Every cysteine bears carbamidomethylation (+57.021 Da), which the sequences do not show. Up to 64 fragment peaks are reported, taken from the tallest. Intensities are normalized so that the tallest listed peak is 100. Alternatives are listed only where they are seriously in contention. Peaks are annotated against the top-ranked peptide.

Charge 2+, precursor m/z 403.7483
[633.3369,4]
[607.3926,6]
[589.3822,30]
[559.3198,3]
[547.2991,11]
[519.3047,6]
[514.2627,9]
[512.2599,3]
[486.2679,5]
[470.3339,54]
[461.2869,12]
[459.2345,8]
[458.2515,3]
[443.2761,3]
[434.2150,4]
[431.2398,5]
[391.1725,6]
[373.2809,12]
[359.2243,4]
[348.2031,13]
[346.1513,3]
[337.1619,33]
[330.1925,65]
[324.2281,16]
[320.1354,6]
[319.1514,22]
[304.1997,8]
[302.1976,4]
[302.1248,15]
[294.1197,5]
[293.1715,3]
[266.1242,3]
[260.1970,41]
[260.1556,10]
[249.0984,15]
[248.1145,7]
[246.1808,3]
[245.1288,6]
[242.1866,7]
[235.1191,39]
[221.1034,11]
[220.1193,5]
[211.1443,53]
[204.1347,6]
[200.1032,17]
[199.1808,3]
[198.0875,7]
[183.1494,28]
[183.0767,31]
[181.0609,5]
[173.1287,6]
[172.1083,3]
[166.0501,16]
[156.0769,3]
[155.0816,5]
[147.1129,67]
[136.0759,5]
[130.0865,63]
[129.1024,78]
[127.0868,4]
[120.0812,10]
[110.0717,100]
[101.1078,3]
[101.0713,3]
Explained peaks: y1 (147.1129) | y2 (260.1970) | y3 (373.2809) | y4 (470.3339) | y5 (607.3926) | y5 2+ (304.1997) | b2 (200.1032) | b3 (337.1619) | b4 (434.2150) | b5 (547.2991) | y1-H2O (129.1024) | y1-NH3 (130.0865) | y2-H2O (242.1866) | b2-NH3 (183.0767) | b3-H2O (319.1514) | b3-NH3 (320.1354) | a2 (172.1083) | a5 (519.3047) | internal PL-CO (183.1494) | internal PL (211.1443) | internal HP (235.1191) | internal QH (266.1242) | internal PLL (324.2281) | internal HPL (348.2031) | internal HPLL (461.2869) | imm(Q) (101.0713) | imm(K) (101.1078) | imm(H) (110.0717)
Best match: AQHPLLK - secure
Monoisotopic mass: 805.4810 Da
Mass error: +1.3 ppm
Share of listed intensity explained: 71%
Backbone bonds with an ion: 5 of 6
Species: Mus musculus
Neutral mass: 805.482 Da
Residues the ladder does not order: A1-Q2

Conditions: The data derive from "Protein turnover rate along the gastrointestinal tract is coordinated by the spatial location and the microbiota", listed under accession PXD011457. The sample comes from Mus musculus. Conditions of this sample: fraction: SAX fraction pH 11. Protease used: trypsin. Fragmented using HCD.